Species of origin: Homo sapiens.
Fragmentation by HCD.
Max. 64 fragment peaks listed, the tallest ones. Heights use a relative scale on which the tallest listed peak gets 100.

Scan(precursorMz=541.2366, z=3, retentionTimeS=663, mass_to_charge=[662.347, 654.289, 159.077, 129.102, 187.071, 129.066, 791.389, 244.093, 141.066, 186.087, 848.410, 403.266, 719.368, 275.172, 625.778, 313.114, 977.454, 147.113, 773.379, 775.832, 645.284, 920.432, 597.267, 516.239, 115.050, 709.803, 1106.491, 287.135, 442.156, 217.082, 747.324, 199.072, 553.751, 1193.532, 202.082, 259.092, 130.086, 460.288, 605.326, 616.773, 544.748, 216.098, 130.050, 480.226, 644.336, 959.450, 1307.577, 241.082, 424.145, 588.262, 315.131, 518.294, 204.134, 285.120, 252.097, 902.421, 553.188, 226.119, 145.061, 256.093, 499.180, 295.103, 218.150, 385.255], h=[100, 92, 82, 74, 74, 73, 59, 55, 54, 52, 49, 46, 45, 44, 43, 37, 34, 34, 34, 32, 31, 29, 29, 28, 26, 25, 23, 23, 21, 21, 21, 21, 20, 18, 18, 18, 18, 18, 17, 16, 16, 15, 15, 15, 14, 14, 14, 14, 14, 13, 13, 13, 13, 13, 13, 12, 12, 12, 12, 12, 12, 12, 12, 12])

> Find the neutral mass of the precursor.
Subtract 1.00728 from the m/z and multiply the result by 3: 1620.688 Da.

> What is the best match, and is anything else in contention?
* AGGEGGSEEEGSDKGAKG	99%

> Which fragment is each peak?
204.134 (y2) | 275.172 (y3) | 460.288 (y5) | 662.347 (y7) | 719.368 (y8) | 848.410 (y9) | 977.454 (y10) | 1106.491 (y11) | 553.751 (y11++) | 1193.532 (y12) | 597.267 (y12++) | 625.778 (y13++) | 1307.577 (y14) | 654.289 (y14++) | 747.324 (y16++) | 775.832 (y17++) | 129.066 (b2) | 186.087 (b3) | 315.131 (b4) | 644.336 (y7-H2O) | 959.450 (y10-H2O) | 480.226 (y10-H2O++) | 544.748 (y11-H2O++) | 588.262 (y12-H2O++) | 616.773 (y13-H2O++) | 645.284 (y14-H2O++) | 709.803 (y15-H2O++) | 287.135 (a4) | 115.050 (int. GG) | 145.061 (int. GS) | 159.077 (int. GE-CO) | 187.071 (int. GE) | 199.072 (int. SE-H2O) | 202.082 (int. GGS) | 217.082 (int. SE) | 241.082 (int. EE-H2O) | 244.093 (int. GGE) | 259.092 (int. EE) | 385.255 (int. KGAK)

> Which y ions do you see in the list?
y2, y3, y5, y7, y8, y9, y10, y11, y12, y13, y14, y16 and y17.

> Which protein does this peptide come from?
Neurofilament medium polypeptide (NEFM, P07197), residues 777 to 794.

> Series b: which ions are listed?
b2, b3 and b4.